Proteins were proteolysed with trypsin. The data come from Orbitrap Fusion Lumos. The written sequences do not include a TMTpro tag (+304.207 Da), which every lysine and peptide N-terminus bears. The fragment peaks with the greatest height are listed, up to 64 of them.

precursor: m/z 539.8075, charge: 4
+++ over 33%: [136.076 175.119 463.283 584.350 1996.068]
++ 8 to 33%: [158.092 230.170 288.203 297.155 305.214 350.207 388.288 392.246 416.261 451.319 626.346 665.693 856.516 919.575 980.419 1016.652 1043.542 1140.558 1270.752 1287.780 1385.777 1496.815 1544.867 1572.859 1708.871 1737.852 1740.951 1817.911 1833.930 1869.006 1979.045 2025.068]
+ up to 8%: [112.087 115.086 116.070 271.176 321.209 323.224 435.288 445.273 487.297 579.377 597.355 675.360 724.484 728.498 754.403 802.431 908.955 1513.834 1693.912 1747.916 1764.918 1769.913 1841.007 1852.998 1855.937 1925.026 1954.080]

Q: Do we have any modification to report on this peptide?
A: No modifications to list.

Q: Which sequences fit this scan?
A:
1) SAYQDRDKPAQIR (99%)

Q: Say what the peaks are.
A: Imm-R-NH3 = 112.087; Imm-Y = 136.076; y1-NH3 = 158.092; y1 = 175.119; y2-NH3 = 271.176; y2 = 288.203; internal-PAQ = 297.155; cleaved tag = 305.214; b1 = 392.246; y3 = 416.261; a2 = 435.288; b2-H2O = 445.273; b2 = 463.283; y4 = 487.297; y5 = 584.350; b3 = 626.346; b4 = 754.403; y6 = 1016.652; b7 = 1140.558; y8-NH3 = 1270.752; y8 = 1287.780; y9-NH3 = 1385.777; y10-NH3 = 1513.834; a8 = 1544.867; b8 = 1572.859; y11 = 1693.912; b10 = 1740.951; a11 = 1841.007; b11 = 1869.006

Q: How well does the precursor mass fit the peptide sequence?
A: Computed m/z 539.8072, giving +0.6 ppm error.

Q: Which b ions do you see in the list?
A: b1, b2, b3, b4, b7, b8, b10 and b11.

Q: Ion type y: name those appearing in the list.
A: y1, y2, y3, y4, y5, y6, y8 and y11.

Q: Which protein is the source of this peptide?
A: T-complex protein 1 subunit delta (Cct4, P80315), residues 22 to 34.